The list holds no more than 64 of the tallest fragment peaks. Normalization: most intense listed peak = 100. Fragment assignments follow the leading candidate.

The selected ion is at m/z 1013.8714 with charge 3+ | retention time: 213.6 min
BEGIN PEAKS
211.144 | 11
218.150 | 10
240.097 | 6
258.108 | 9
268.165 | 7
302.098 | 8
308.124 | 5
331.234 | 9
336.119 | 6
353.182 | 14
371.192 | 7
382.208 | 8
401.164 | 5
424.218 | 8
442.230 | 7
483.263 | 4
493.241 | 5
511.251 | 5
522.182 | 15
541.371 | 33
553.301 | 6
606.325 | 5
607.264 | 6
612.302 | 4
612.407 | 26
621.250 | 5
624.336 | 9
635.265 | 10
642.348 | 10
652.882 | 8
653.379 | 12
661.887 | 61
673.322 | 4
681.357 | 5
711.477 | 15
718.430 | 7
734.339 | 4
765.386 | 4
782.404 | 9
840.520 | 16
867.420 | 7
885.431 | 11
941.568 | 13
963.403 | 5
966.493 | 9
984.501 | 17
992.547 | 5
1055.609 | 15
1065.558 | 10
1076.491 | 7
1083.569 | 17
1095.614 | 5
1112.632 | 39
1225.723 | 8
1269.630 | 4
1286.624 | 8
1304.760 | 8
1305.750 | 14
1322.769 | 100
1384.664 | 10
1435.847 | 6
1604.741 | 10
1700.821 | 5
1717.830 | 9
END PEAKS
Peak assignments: none made
Possible identities: unassigned

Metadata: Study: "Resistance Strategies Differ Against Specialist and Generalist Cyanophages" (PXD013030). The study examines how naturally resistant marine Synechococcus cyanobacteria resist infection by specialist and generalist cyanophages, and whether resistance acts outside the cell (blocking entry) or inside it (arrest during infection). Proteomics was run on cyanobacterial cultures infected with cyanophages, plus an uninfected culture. Recorded for this sample: organism: Synechococcus; treatment: cyanophage infection. For digestion, trypsin was used. The fragmentation method was HCD, and the measurements were made on Q Exactive.